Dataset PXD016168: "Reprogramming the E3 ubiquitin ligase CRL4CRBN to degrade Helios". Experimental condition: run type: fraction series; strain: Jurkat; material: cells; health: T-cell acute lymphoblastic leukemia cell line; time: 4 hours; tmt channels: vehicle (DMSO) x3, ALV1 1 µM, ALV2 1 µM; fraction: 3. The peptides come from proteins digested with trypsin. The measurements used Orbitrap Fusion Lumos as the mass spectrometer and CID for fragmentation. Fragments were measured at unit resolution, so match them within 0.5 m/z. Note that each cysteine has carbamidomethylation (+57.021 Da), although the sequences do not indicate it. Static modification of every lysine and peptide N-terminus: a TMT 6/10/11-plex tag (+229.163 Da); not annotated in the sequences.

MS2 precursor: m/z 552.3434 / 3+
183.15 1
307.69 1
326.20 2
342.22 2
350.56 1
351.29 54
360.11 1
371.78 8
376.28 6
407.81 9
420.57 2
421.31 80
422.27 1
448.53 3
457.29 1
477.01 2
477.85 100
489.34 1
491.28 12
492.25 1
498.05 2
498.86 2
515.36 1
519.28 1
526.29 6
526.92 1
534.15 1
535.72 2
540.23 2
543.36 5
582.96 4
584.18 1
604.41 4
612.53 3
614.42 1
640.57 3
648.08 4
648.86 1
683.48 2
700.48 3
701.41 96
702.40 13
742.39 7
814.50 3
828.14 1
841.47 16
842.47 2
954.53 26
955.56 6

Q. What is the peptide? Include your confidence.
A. DVAVQVLPLDK, 99%

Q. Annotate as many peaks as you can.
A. y1 (376.28) | y2 (491.28) | y3 (604.41) | y4 (701.41) | y4++ (351.29) | y5 (814.50) | y5++ (407.81) | b5 (742.39) | b5++ (371.78) | b6 (841.47) | b6++ (421.31) | b7 (954.53) | b7++ (477.85) | b8++ (526.29) | b9++ (582.96) | b10++ (640.57) | y2 M+1 (492.25) | y4 M+1 (702.40) | b6 M+1 (842.47) | b7 M+1 (955.56)

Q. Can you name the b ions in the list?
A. b5, b6, b7, b8, b9 and b10.

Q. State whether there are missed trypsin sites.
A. No, none.